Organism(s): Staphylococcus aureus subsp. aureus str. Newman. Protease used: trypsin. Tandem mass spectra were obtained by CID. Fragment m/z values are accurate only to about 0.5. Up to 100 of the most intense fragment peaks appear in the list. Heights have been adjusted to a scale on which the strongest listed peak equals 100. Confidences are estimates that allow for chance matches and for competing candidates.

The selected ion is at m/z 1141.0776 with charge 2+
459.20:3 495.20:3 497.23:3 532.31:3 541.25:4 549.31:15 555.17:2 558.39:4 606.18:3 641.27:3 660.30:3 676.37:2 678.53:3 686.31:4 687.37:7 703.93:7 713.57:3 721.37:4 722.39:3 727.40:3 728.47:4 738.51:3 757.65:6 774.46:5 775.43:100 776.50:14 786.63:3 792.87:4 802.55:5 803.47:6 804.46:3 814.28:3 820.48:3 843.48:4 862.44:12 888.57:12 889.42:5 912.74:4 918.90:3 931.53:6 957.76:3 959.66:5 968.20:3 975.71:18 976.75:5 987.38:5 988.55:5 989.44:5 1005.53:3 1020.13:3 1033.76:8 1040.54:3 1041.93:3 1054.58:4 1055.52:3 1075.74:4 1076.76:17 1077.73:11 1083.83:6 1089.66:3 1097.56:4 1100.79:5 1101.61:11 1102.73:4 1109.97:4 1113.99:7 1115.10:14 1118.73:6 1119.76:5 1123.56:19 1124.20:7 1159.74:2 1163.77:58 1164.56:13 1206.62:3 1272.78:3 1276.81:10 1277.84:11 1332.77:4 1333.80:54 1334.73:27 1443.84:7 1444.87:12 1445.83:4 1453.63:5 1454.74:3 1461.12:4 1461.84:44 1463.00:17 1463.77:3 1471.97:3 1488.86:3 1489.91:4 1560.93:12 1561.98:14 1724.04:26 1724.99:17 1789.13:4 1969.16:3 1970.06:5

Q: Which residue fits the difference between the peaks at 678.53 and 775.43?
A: A difference of 96.90 is observed; it matches proline (P), residue mass 97.05.

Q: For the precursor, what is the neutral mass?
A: 2280.141 Da, i.e. (m/z − 1.00728) × 2.

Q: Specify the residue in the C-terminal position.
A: Arginine, R.

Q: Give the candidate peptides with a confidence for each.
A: NTNEVYVQGLSTSLPEHVQR(+10)
Chance of being right: 0.99
Other possibilities: -

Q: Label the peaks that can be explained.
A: y4 = 549.31 | y5 = 678.53 | y6 = 775.43 | y7 = 888.57 | y8 = 975.71 | y9 = 1076.76 | y10 = 1163.77 | y11 = 1276.81 | y12 = 1333.80 | y13 = 1461.84 | y14 = 1560.93 | y15 = 1724.04 | y15^2 = 862.44 | y18^2 = 1033.76 | b4 = 459.20 | b5 = 558.39 | b6 = 721.37 | b7 = 820.48 | b9 = 1005.53 | b10 = 1118.73 | b18 = 1969.16 | y4-17 = 532.31 | y13-18 = 1443.84 | y13-17 = 1444.87 | b5-17 = 541.25 | b7-18 = 802.55 | b7-17 = 803.47 | b8-17 = 931.53 | b9-17 = 988.55 | b10-17 = 1101.61 | b14-18 = 1488.86 | b14-17 = 1489.91 | y6+i = 776.50 | b7-17+i = 804.46 | y7+i = 889.42 | y9+i = 1077.73 | b10-17+i = 1102.73 | b10+i = 1119.76 | y12+i = 1334.73 | y13-17+i = 1445.83 | y13+i = 1463.00 | y14+i = 1561.98 | y15+i = 1724.99

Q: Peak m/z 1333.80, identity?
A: It is y12 at m/z 1333.80: the last 12 residues (GLSTSLPEHVQR), charge 1+.